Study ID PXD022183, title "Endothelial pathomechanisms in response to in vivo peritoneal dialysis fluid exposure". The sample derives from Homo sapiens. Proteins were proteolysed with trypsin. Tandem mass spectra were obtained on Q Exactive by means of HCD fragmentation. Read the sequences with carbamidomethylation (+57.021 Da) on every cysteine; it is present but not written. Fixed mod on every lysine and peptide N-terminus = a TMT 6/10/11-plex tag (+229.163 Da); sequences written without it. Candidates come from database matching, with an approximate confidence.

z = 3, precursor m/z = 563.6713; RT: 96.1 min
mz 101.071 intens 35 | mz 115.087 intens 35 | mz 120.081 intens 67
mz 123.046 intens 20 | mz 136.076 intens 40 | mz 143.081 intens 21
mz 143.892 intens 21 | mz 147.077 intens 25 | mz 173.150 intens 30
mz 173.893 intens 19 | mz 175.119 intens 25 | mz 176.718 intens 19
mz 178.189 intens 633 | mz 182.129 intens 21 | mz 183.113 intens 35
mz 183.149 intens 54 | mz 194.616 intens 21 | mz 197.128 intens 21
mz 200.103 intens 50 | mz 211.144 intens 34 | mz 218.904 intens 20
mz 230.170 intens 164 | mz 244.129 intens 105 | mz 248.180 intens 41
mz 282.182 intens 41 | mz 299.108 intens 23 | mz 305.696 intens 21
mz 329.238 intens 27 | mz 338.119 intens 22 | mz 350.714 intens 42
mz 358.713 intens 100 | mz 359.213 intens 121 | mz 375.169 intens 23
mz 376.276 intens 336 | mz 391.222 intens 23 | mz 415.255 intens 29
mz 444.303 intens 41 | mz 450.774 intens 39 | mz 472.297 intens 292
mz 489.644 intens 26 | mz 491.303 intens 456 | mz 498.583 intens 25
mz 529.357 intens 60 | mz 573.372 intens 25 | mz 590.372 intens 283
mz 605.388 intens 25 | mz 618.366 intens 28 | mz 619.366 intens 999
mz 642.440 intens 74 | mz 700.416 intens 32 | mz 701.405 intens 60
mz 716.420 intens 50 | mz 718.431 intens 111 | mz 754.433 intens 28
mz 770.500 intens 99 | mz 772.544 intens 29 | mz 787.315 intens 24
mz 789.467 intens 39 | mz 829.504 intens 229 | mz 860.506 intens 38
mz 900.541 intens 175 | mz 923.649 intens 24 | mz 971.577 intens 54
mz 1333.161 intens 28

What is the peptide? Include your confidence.
1) ELFPIAAQVDK [99%]

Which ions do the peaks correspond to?
immonium Q at 101.071; int. AA-CO at 115.087; immonium F at 120.081; int. AA at 143.081; int. PI-CO at 183.149; int. AQ at 200.103; int. PI at 211.144; tag ion at 230.170; int. PIA at 282.182; y4-H2O^2 at 350.714; b1 at 359.213; y1 at 376.276; a2 at 444.303; b2 at 472.297; y2 at 491.303; y3 at 590.372; b3 at 619.366; y4-H2O at 700.416; y4-NH3 at 701.405; b4 at 716.420; y4 at 718.431; y5 at 789.467; b5 at 829.504; y6 at 860.506; b6 at 900.541; b7 at 971.577

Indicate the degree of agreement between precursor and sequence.
The theoretical m/z is 563.6711, which gives an error of +0.4 ppm.

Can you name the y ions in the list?
y1, y2, y3, y4, y5 and y6.